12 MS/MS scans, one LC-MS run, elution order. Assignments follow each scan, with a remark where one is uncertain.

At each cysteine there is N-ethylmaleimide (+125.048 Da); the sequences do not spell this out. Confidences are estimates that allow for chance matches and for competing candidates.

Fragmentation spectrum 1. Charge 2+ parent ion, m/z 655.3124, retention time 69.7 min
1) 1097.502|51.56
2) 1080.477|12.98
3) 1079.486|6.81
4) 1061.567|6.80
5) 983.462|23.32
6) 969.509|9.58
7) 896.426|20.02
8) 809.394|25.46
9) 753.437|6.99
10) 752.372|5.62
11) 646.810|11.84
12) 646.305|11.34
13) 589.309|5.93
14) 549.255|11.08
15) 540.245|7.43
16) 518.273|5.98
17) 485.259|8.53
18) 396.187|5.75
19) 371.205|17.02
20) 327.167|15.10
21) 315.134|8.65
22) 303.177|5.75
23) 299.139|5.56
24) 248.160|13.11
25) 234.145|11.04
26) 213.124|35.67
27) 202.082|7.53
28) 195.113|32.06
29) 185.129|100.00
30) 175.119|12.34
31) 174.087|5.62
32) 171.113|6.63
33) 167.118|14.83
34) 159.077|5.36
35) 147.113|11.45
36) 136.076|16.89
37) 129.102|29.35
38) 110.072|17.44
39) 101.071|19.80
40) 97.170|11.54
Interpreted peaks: y1 +K (147.113), y2 +S (234.145), y3 +H (371.205), y4 +F (518.273), y5 +A (589.309), y6 +Y (752.372), y7 +G (809.394), y8 +S (896.426), y9 +S (983.462), y10 +N (1097.502), y10^2 (549.255), b2 +(ac)-AV (213.124), b3 +N (327.167), y1-H2O (129.102), y10-H2O (1079.486), y10-NH3 (1080.477), b2-H2O (195.113), b4-H2O (396.187), b6-H2O (540.245), a2 (185.129), parent-H2O^2 (646.305), internal-NS-CO (174.087), internal-NS (202.082), imm. H (110.072), imm. Y (136.076), parent-H2O^2 isotope (646.810)
Best match: (ac)-AVNSSGYAFHSK
Confidence in the match: moderate
Measured neutral mass: 1308.610 Da

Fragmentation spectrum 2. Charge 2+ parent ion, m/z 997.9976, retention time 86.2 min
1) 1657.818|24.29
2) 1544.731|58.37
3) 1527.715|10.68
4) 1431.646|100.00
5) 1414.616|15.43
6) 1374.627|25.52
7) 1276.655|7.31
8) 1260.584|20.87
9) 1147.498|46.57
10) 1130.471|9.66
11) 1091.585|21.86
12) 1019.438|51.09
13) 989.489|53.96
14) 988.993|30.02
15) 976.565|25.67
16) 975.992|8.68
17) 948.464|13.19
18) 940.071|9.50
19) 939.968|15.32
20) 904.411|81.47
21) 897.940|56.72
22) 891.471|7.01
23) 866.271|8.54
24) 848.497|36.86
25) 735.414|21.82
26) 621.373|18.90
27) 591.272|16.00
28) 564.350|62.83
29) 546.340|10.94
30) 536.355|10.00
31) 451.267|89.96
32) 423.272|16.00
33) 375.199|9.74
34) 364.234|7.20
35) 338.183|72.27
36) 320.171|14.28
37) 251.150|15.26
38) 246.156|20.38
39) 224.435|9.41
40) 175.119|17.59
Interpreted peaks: y1 +R (175.119), y2 +A (246.156), y3 +E (375.199), y5 +SE (591.272), y8 +GQQ (904.411), y9 +N(deam) (1019.438), y10 +Q (1147.498), y11 +I (1260.584), y12 +N (1374.627), y13 +G (1431.646), y14 +L (1544.731), y15 +L (1657.818), y16^2 +H (897.940), y17^2 +T (948.464), b3 +VTH (338.183), b4 +L (451.267), b5 +L (564.350), b6 +G (621.373), b7 +N (735.414), b8 +I (848.497), b9 +Q (976.565), b10 +N(deam) (1091.585), b12 +GQ (1276.655), y10-NH3 (1130.471), y13-NH3 (1414.616), y14-NH3 (1527.715), b3-H2O (320.171), b5-H2O (546.340), a4 (423.272), a5 (536.355), parent-H2O^2 (988.993), parent-NH3^2 (989.489), internal-HL (251.150), internal-HLL (364.234)
Best match: VTHLLGNIQN(deam)GQQSEEAR
Confidence in the match: very strong
Share of listed intensity explained: 95%
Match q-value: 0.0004
Protein match: FI07923p (Karybeta3, Q9VN44)
Protein positions: 39-56
Organism: Drosophila melanogaster
Measured neutral mass: 1993.981 Da

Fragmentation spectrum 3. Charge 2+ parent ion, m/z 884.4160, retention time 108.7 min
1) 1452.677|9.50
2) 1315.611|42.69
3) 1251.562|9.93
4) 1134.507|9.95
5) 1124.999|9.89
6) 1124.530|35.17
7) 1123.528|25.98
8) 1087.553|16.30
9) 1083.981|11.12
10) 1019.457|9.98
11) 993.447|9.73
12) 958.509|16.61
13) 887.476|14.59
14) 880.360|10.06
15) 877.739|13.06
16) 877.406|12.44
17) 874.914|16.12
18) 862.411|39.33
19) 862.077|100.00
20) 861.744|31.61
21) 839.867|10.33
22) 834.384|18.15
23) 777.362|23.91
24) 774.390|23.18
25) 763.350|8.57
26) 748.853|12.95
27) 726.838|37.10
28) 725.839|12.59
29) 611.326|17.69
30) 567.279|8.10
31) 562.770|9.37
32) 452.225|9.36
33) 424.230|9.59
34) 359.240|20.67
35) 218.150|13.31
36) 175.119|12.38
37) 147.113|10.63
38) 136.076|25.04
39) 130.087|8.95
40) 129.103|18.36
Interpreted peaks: y1 +R (175.119), y3 +IA (359.240), y5 +HD (611.326), y6 +Y (774.390), y7 +L (887.476), y8 +A (958.509), y9 +E (1087.553), y10 +C (1315.611), y11 +H (1452.677), y11^2 (726.838), y12^2 +T (777.362), y13^2 +N (834.384), b4 (452.225), b7 +CEA (880.360), b8 +L (993.447), a4 (424.230), parent-H2O^2 (874.914), imm. Y (136.076)
Best match: VNTHCEALYHDIAR with an M+1 precursor
Confidence in the match: very strong
Share of listed intensity explained: 44%
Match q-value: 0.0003
Protein match: Eukaryotic translation initiation factor 3 subunit A (eIF3a, Q9VN25)
Protein positions: 170-183
Organism: Drosophila melanogaster
Measured neutral mass: 1766.817 Da (M+1 peak)

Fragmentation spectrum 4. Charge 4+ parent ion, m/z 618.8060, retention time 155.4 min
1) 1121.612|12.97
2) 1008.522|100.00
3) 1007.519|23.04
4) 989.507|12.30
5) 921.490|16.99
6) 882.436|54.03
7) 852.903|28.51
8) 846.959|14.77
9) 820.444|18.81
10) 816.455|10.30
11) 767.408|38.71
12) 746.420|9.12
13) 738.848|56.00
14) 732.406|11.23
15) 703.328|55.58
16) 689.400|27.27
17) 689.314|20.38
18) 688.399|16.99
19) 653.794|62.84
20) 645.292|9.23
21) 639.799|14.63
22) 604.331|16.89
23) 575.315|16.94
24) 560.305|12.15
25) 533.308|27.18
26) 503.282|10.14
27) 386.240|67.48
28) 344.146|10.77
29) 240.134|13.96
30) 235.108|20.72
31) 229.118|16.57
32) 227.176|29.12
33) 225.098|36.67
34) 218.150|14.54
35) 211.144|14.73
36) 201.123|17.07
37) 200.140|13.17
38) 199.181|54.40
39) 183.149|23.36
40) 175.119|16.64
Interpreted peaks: y2 +AK (218.150), y4 +PA (386.240), y5 +F (533.308), y7 +FS (767.408), y8 +D (882.436), b2 +SH (225.098), b12^2 (653.794), b13^2 +V (703.328), b14^2 +A (738.848), b16^2 +LD (852.903), y2-H2O (200.140), y2-NH3 (201.123), y19-NH3^2 (989.507), b3-H2O (344.146), internal-LD (229.118), internal-FS (235.108), internal-PAA (240.134)
Best match: SHHDSKPYGPEAVALDFSFPAAK with an M+1 precursor
Confidence in the match: strong
Share of listed intensity explained: 52%
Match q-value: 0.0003
Protein match: Glucosidase II subunit alpha (GCS2alpha, Q7KMM4)
Protein positions: 212-234
Organism: Drosophila melanogaster
Measured neutral mass: 2471.195 Da (M+1 peak)

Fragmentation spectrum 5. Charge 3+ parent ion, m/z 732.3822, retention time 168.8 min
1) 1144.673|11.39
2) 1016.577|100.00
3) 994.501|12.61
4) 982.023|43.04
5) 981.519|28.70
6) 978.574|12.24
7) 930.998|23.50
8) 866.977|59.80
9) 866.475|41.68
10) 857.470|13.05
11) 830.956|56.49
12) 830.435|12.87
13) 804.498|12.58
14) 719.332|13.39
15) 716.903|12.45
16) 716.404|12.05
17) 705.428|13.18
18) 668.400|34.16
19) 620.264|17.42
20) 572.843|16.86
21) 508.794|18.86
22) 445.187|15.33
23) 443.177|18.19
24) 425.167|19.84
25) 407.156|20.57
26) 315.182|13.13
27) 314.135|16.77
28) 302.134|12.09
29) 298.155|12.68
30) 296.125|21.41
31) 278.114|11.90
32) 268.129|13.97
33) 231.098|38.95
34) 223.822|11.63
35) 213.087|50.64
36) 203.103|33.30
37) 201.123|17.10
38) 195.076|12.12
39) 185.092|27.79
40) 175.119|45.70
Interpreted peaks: y6 (705.428), y7 +V (804.498), y9 +PD (1016.577), y9^2 (508.794), y10 +K (1144.673), y10^2 (572.843), y12^2 +TW (716.404), y14^2 +TQ (830.956), y15^2 +A (866.475), y16^2 +E (930.998), y17^2 +T (981.519), b2 +ET (231.098), y15-H2O^2 (857.470), b2-H2O (213.087), b3-H2O (314.135), b4-H2O (443.177), a2 (203.103), internal-TEA (302.134), internal-WK (315.182), y12^2 isotope (716.903), y15^2 isotope (866.977), y17^2 isotope (982.023)
Best match: ETTEATQTWKPDVFVQALK with an M+3 precursor
Confidence in the match: very strong
Share of listed intensity explained: 66%
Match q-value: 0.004
Protein match: Not1, isoform H (Not1, A0A0B4LEZ3)
Protein positions: 409-427
Organism: Drosophila melanogaster
Measured neutral mass: 2194.125 Da (M+3 peak)

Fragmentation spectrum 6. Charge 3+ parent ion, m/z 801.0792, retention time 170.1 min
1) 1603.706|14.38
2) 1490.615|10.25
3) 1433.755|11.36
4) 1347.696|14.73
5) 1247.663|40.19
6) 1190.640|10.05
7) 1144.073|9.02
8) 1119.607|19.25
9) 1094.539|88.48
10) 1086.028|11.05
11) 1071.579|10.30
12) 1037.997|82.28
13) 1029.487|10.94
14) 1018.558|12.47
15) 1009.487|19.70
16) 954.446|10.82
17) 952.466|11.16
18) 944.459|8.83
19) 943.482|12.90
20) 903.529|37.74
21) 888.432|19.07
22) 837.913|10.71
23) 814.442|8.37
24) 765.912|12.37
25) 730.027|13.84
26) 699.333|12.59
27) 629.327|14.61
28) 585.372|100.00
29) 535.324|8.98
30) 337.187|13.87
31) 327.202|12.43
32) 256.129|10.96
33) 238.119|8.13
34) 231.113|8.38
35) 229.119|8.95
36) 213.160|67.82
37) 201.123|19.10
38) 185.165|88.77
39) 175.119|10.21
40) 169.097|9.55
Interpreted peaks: y1 +R (175.119), y5 (585.372), y7 +ND (814.442), y8 +E (943.482), y9 +K (1071.579), y11 +FE (1347.696), y13^2 +CV (837.913), y14^2 +T (888.432), y15^2 +Q (952.466), y16^2 +N (1009.487), y17^2 +G (1037.997), y18^2 +I (1094.539), y18^3 (730.027), y19^2 +V (1144.073), b2 +IV (213.160), y17-NH3^2 (1029.487), y18-NH3^2 (1086.028), a2 (185.165), internal-SL (201.123)
Best match: IVIGNQTCVFEKENDPSLLR with an M+1 precursor
Confidence in the match: very strong
Share of listed intensity explained: 67%
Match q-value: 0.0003
Protein match: Acetyl-CoA carboxylase, isoform A (Acc, A1Z784)
Protein positions: 873-892
Organism: Drosophila melanogaster
Measured neutral mass: 2400.216 Da (M+1 peak)

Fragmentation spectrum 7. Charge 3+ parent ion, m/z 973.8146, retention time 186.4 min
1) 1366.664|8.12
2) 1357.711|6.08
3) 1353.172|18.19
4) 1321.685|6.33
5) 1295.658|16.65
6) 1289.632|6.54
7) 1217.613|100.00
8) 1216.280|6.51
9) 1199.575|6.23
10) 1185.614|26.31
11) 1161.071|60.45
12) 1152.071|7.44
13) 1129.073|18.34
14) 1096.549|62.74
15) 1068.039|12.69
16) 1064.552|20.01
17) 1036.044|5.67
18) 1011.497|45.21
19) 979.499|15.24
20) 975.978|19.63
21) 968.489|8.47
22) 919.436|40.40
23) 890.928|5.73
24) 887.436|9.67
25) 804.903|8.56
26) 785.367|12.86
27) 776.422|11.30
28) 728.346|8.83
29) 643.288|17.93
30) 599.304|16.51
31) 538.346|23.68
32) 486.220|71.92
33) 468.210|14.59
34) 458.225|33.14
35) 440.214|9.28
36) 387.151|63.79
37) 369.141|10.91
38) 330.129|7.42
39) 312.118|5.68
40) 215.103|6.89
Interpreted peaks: y4 (538.346), y11 (1289.632), y13^2 +RY (804.903), y15^2 +GD (890.928), y16^2 +G (919.436), y17^2 +I (975.978), y18^2 +A (1011.497), y19^2 +I (1068.039), y20^2 +G (1096.549), y21^2 +E (1161.071), y22^2 +I (1217.613), y24^2 +GV (1295.658), y25^2 +D (1353.172), b2 +(ac)-AT (215.103), b3 +D (330.129), b4 +G (387.151), b5 +V (486.220), b6 +I (599.304), b7 +E (728.346), b8 +G (785.367), y16-CH4SO^2 (887.436), y18-CH4SO^2 (979.499), y19-CH4SO^2 (1036.044), y20-CH4SO^2 (1064.552), y21-CH4SO^2 (1129.073), y21-H2O^2 (1152.071), y22-CH4SO^2 (1185.614), b3-H2O (312.118), b4-H2O (369.141), b5-H2O (468.210), a5 (458.225)
Best match: (ac)-ATDGVIEGIAIGGDRYPGSTFM(ox)DHILR
Confidence in the match: moderate
Not ruled out: (ac)-ATDGVIEGIAIGGDRYP(ox)GSTFMDHILR, very weak
Positional isomers that this scan does not fully resolve.
Measured neutral mass: 2918.422 Da

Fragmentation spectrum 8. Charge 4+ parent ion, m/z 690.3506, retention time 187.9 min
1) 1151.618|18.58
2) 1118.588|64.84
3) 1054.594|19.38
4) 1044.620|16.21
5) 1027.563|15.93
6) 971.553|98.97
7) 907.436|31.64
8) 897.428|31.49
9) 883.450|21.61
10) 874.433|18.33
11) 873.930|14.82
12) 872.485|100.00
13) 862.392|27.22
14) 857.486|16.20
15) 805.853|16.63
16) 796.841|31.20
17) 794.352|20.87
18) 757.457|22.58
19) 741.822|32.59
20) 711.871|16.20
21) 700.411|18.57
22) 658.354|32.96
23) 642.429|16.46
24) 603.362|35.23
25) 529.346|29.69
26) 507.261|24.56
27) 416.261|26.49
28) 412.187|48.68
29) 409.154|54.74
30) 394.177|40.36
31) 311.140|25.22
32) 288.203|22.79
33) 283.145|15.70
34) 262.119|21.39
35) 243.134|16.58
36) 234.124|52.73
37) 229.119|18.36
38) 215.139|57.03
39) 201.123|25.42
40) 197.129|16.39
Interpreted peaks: y16^2 (873.930), b7 (897.428), y16^2 isotope (874.433)
Best match: WFHPTEVLNSYVVLHEASQGDLSK with an M+2 precursor
Confidence in the match: very weak
Measured neutral mass: 2757.373 Da (M+2 peak)

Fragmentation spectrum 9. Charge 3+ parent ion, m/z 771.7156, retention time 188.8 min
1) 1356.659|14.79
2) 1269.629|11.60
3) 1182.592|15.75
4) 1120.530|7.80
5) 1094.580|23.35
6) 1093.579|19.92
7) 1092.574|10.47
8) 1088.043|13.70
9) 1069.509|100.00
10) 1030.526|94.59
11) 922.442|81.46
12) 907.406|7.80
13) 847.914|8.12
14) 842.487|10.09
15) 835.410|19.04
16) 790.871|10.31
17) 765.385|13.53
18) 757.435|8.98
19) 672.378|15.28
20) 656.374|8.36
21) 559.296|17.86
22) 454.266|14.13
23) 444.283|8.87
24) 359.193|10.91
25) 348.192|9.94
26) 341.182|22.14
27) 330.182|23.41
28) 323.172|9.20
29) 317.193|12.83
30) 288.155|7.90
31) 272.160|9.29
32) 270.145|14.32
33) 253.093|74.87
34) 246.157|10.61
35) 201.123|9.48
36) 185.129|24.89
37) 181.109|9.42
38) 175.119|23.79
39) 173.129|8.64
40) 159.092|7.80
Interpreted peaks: y17^2 (1030.526), y18^2 +D (1088.043), b2 +HD (253.093), b13^2 (790.871), y2-NH3 (201.123), parent-H2O^3 (765.385), imm. W (159.092)
Best match: HDPEEENRELALFLWNTAK with an M+1 precursor
Confidence in the match: weak
Measured neutral mass: 2312.125 Da (M+1 peak)

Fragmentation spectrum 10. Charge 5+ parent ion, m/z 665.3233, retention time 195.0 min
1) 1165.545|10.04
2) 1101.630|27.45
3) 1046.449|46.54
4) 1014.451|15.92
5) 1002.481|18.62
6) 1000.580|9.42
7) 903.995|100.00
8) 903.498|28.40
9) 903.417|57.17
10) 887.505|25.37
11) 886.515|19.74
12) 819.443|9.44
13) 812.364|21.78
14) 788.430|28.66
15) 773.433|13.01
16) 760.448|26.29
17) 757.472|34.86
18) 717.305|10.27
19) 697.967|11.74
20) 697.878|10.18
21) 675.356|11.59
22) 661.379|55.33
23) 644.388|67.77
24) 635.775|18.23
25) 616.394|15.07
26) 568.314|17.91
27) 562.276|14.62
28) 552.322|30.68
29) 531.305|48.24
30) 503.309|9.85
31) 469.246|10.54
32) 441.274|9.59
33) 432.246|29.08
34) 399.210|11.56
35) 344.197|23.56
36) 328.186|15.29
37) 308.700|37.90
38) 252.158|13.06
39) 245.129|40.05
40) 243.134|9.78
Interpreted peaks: y3 +SHR (399.210), y4 +Y (562.276), y5 +I (675.356), y6 +C (903.417), y7 +V (1002.481), y8 +Y (1165.545), y16^2 (1046.449), y16^3 (697.967), y19^3 +PFV (812.364), b4 (531.305), b5 +I (644.388), b6 +I (757.472), b7 +E (886.515), y16-CH4SO^2 (1014.451), a4 (503.309), a5 (616.394), internal-PFV (344.197)
Best match: LRNFIIEPFVPHTDAEEM(ox)YVCIYSHR with an M+2 precursor
Confidence in the match: strong
Share of listed intensity explained: 43%
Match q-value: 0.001
Measured neutral mass: 3321.580 Da (M+2 peak)

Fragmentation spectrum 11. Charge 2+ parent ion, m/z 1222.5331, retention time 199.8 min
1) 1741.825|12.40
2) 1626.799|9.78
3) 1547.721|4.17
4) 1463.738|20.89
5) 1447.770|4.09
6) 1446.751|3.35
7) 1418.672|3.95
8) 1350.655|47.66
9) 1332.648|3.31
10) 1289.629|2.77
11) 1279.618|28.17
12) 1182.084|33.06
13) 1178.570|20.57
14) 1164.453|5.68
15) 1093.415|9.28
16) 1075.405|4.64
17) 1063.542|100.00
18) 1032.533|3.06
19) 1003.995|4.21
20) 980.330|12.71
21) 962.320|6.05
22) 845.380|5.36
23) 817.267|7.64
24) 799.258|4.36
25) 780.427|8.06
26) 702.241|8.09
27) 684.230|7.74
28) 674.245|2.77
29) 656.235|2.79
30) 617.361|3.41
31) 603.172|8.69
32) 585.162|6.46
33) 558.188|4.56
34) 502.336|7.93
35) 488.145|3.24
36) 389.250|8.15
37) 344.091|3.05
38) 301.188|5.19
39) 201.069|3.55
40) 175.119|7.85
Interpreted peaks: y1 +R (175.119), y3 +TI (389.250), y4 +I (502.336), y5 +D (617.361), y6 +Y (780.427), y9 +PGE (1063.542), y10 +D (1178.570), y11 +T (1279.618), y12 +A (1350.655), y13 +L (1463.738), y14 +Y (1626.799), y15 +D (1741.825), b4 (488.145), b5 +D (603.172), b6 +V (702.241), b7 +D (817.267), b8 +Y (980.330), b9 +L (1093.415), b10 +A (1164.453), y12-H2O (1332.648), b5-H2O (585.162), b6-H2O (684.230), b7-H2O (799.258), b8-H2O (962.320), b9-H2O (1075.405), a6 (674.245), internal-CD (344.091), internal-CDVD (558.188)
Best match: DGSCDVDYLATDPGEYDITIR with an M+1 precursor
Confidence in the match: very strong
Share of listed intensity explained: 83%
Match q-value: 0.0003
Protein match: Filamin-A (cher, Q9VEN1)
Protein positions: 987-1007
Organism: Drosophila melanogaster
Measured neutral mass: 2443.052 Da (M+1 peak)

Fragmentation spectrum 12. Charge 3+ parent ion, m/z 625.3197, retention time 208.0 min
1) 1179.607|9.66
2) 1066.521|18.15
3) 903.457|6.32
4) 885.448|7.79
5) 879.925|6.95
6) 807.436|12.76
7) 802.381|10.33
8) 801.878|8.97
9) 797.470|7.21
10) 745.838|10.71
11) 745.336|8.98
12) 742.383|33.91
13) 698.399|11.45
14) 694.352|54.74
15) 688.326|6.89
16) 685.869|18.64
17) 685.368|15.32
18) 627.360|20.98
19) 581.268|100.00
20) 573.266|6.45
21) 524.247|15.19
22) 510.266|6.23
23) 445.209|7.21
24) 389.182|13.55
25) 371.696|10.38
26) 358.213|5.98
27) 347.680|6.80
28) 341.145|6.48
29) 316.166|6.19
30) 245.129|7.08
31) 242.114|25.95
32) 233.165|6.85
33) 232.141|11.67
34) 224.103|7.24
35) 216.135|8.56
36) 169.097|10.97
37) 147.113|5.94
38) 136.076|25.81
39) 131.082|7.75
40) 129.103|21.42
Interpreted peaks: y2 +GR (232.141), y4 +YE (524.247), y5 +G (581.268), y6 +L (694.352), y6^2 (347.680), y7 +L (807.436), b2 +SK (216.135), b8 (903.457), b9 +Y (1066.521), b10 +L (1179.607), b8-H2O (885.448), internal-PDQ (341.145), internal-PDQFLS (688.326), imm. Y (136.076)
Best match: SKPDQFLSYLLGYEGR with an M+1 precursor
Confidence in the match: strong
Share of listed intensity explained: 49%
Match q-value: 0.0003
Protein match: RE02581p (Nrd1, Q5U158)
Protein positions: 380-395
Organism: Drosophila melanogaster
Measured neutral mass: 1872.937 Da (M+1 peak)

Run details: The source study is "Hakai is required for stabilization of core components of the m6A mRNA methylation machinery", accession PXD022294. The sample comes from Drosophila melanogaster. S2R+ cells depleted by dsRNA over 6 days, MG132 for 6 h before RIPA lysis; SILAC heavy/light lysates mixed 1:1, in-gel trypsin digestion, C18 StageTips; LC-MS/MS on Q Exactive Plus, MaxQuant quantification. The sample: strain: S2R+; material: cells; genotype: control knockdown (lacZ dsRNA). The peptides come from proteins digested with trypsin. Acquisition: HCD on Q Exactive Plus.